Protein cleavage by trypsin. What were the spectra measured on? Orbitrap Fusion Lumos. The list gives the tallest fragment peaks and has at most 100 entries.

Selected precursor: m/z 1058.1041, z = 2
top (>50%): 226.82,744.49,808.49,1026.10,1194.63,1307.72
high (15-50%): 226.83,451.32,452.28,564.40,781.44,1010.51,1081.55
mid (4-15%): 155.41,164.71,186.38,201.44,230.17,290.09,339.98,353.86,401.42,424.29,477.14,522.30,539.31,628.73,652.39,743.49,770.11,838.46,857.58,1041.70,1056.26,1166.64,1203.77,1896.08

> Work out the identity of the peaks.
y1 +K[TMTpro] at 451.32 | y2 +L at 564.40 | y4 +PM[Oxidation] at 808.49 | b1 +[TMTpro]-F at 452.28 | b2 +S at 539.31 | b4 +LE at 781.44 | b5 +G at 838.46 | b7 +GD at 1010.51 | b8 +A at 1081.55 | b9 +L at 1194.63 | b10 +I at 1307.72 | y4-64 at 744.49 | y5-64 at 857.58 | y7-64 at 1041.70 | a1 at 424.29 | a9 at 1166.64 | parent-64^2 at 1026.10

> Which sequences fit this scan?
1. [TMTpro]-FSLEGGDALIPM[Oxidation]LK[TMTpro] (very strong, 99%)

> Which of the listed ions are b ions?
b1, b2, b4, b5, b7, b8, b9 and b10.

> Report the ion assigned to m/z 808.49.
m/z 808.49 is assigned as y4, that is, the last 4 residues (PMLK), charge 1+.